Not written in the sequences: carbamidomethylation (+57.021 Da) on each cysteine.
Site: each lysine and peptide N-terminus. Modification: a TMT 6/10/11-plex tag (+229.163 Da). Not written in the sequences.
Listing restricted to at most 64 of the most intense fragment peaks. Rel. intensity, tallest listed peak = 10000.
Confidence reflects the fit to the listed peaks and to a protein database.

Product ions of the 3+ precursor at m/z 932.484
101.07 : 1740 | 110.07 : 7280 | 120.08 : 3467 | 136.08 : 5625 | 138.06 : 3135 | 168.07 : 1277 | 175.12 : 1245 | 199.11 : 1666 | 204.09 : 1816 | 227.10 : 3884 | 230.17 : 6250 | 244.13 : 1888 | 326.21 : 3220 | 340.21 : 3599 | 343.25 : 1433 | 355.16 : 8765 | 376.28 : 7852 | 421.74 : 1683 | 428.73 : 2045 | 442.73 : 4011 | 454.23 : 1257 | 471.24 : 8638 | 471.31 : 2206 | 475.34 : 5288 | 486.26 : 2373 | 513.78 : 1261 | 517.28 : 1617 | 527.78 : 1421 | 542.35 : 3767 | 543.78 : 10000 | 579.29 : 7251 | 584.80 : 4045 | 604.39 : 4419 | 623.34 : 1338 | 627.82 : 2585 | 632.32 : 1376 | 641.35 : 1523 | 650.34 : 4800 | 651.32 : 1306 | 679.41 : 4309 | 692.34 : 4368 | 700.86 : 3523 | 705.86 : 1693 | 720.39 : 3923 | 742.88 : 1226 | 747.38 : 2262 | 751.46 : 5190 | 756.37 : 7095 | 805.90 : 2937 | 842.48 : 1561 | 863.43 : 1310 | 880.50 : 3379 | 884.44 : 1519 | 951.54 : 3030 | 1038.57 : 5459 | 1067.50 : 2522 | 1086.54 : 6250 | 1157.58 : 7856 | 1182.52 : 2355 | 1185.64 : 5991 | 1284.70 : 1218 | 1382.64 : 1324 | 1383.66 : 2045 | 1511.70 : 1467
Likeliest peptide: IQAHYEDAPEQVFSAEFEVK
Confidence in the match: near certain
Modifications: only the fixed ones | Molecular formula: C122[13C]8H193N27[15N]2O39 | Calculated monoisotopic mass: 2794.4220 Da | Matched intensity: 68% | Backbone bonds with an ion: 19 of 19 | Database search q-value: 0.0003 | Source protein: Complement C3 (C3, A0A8C0NYP3) | Position in protein: 255-274 | Taxon: Canis lupus
Peak assignments: 101.07 (imm. Q) | 110.07 (imm. H) | 120.08 (imm. F) | 136.08 (imm. Y) | 199.11 (PE-CO internal) | 227.10 (PE internal) | 230.17 (whole tag) | 340.21 (b4 2+) | 343.25 (b1) | 355.16 (PEQ internal) | 376.28 (y1) | 421.74 (b5 2+) | 454.23 (PEQV internal) | 471.31 (b2) | 475.34 (y2) | 486.26 (b6 2+) | 542.35 (b3) | 543.78 (b7 2+) | 579.29 (b8 2+) | 604.39 (y3) | 627.82 (b9 2+) | 679.41 (b4) | 692.34 (b10 2+) | 751.46 (y4) | 756.37 (b11 2+) | 805.90 (b12 2+) | 842.48 (b5) | 880.50 (y5) | 951.54 (y6) | 1038.57 (y7) | 1086.54 (b7) | 1157.58 (b8) | 1185.64 (y8) | 1284.70 (y9)
Likely also present: EFGSPHGINLETVDAAFTCPGTSR, 3+, precursor 931.46. Ions: 175.12 (y1) | 517.28 (y5) | 650.34 (b4) | 884.44 (b6) | 1067.50 (y10) | 1182.52 (y11) | 1382.64 (y13)

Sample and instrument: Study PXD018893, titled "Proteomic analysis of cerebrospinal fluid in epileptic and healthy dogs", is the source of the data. Material from Canis lupus familiaris was analysed. Sample conditions: material: cerebrospinal fluid. Protease used: trypsin. Note that the instrument was Q Exactive Plus.